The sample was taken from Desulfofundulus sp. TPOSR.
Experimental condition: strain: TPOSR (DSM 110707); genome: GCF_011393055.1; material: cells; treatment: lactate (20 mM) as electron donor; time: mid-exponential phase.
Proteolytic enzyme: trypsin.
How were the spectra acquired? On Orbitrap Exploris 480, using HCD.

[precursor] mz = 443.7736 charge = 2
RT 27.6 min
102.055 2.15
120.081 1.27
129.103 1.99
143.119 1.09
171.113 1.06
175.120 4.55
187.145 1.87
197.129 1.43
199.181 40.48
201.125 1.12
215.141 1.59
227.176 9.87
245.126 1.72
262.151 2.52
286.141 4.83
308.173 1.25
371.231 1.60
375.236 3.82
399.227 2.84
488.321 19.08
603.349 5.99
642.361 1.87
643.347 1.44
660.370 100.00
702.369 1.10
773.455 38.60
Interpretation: ILGDLISR [0.99]
Monoisotopic mass: 885.5284 Da
Intensity explained: 95%
Bonds covered: 7 of 7
Source protein: Type II toxin-antitoxin system prevent-host-death family antitoxin (GFC01_16095, A0A6N7IV27)
Measured neutral mass: 885.533 Da
Labelled peaks: [(660.37, "y6"), (199.18, "a2"), (773.46, "y7"), (488.32, "y4"), (227.18, "b2"), (603.35, "y5"), (286.14, "LGD internal"), (175.12, "y1"), (375.24, "y3"), (399.23, "b4"), (262.15, "y2"), (642.36, "y6-H2O"), (245.13, "y2-NH3"), (371.23, "a4"), (643.35, "y6-NH3"), (201.13, "IS internal"), (143.12, "LG-CO internal"), (171.11, "LG internal")]